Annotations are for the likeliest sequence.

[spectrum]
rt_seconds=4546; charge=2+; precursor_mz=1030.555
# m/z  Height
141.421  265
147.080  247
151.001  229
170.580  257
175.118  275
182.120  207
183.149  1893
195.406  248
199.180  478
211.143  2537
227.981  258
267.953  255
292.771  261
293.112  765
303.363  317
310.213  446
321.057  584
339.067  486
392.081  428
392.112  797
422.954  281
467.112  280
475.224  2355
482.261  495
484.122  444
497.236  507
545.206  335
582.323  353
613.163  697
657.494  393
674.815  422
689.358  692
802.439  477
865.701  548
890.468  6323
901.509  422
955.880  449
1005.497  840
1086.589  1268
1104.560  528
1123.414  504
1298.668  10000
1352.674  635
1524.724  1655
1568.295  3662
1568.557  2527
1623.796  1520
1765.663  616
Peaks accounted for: 890.468 [y9] | 1005.497 [y10 +D] | 1104.560 [y11 +V] | 1352.674 [y13 +TF] | 1524.724 [y15 +GD] | 1623.796 [y16 +V] | 199.180 [a2] | 310.213 [PIV internal] | 482.261 [PIVGD internal]
Proposed peptide: LIPIVGDTFVDPNFGTGAVK (fairly confident)
Mods: none; Chemical formula: C96H150N22O28; Intensity explained: 26%; Bonds covered: 6 of 19; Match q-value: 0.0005; Protein match: Valine--tRNA ligase (A0A3Q0KJL0); Protein positions: 345-364; Protein's organism: Schistosoma mansoni; Order not fixed by the main ion series: L1-I4, G6-D7, T8-F9, P12-K20

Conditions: Sample origin: Schistosoma mansoni. Sample details: material: esophageal fragment of adult worm; time: adult, 45 days after mouse infection. Digestion of the proteins employed trypsin. Note that the instrument was Q Exactive HF.